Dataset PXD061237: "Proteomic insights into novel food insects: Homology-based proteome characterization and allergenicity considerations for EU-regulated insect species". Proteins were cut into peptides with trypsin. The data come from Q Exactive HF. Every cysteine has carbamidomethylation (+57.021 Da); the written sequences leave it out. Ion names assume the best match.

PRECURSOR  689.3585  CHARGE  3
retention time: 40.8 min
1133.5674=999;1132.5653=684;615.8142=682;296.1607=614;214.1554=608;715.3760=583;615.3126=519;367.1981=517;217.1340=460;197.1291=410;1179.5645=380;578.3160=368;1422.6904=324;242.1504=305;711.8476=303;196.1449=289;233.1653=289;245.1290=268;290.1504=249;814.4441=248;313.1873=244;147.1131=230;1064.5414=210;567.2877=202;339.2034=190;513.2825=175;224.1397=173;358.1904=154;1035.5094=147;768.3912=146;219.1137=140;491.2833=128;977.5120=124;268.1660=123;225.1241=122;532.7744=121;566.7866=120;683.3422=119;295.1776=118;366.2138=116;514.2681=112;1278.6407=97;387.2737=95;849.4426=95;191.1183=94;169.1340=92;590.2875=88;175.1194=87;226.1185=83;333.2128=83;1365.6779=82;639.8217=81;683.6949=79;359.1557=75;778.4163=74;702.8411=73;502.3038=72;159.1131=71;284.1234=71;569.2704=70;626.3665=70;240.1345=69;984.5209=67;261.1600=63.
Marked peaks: y1 147.1131, int. AF-CO 191.1183, a2 214.1554, int. AF 219.1137, b2-H2O 224.1397, b2-NH3 225.1241, int. FI-CO 233.1653, b2 242.1504, int. FI 261.1600, int. AAF 290.1504, b3-H2O 295.1776, b3-NH3 296.1607, b3 313.1873, y3 333.2128, y7++ 358.1904, int. GSVD 359.1557, b4-H2O 366.2138, b4-NH3 367.1981, y5 491.2833, b5-H2O 513.2825, b5-NH3 514.2681, y10++ 532.7744, y6 578.3160, y11++ 590.2875, b6-H2O 626.3665, y12++ 639.8217, y13++ 683.3422, y14-H2O++ 702.8411, y14++ 711.8476, y7 715.3760, y15++ 768.3912, y8 814.4441, y9 977.5120, b10-H2O 984.5209, y10 1064.5414, y11 1179.5645, y12 1278.6407, y13 1365.6779, y14 1422.6904
Possible peptides:
* QLAAFIGSVDSYVHSSASVK (0.99)
Mods: none | Monoisotopic mass: 2065.0480 Da | Share of listed intensity explained: 57% | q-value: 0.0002 | Neutral mass: 2065.054 Da